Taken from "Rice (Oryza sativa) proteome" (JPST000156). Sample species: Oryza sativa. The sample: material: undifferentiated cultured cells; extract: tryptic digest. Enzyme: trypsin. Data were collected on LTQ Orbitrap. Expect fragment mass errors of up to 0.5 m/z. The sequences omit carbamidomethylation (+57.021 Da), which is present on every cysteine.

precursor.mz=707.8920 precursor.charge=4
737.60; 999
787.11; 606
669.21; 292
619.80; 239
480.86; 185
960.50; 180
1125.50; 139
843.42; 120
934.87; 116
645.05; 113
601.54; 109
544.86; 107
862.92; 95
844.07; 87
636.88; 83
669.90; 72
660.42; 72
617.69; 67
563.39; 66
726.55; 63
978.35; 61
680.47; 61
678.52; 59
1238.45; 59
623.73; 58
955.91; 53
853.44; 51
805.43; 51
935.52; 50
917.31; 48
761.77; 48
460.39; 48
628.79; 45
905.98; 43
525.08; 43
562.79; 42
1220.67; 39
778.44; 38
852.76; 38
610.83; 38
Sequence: ELAAKPDVDGFLVGGASLKPEFVDIIK
Assignment confidence: very likely
Other contenders: none found
PTMs: none
Formula: C131H210N30O39
Monoisotopic mass: 2827.5371 Da
Precursor mass error: +0.6 ppm
Intensity explained: 69%
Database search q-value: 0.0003
Source protein: Os01g0841600 protein (Os01g0841600, Q8LR75)
Residues: 221-247
Species: Oryza sativa
Order not shown by the fragments: E1-G10, P20-K27
Annotated peaks:
y14^2+: 737.60
y15^2+: 787.11
y19^3+ or b13-H2O^2+: 669.21
y8^2+: 480.86
y8: 960.50
b11-H2O: 1125.50
y16^2+: 843.42
b19^2+: 934.87
y11^2+: 645.05
y10^2+: 601.54
y9^2+: 544.86
b15-H2O^2+: 726.55
y12^2+: 680.47
b13^2+: 678.52
b17-H2O^2+: 805.43
y17^2+: 917.31
b12^2+: 628.79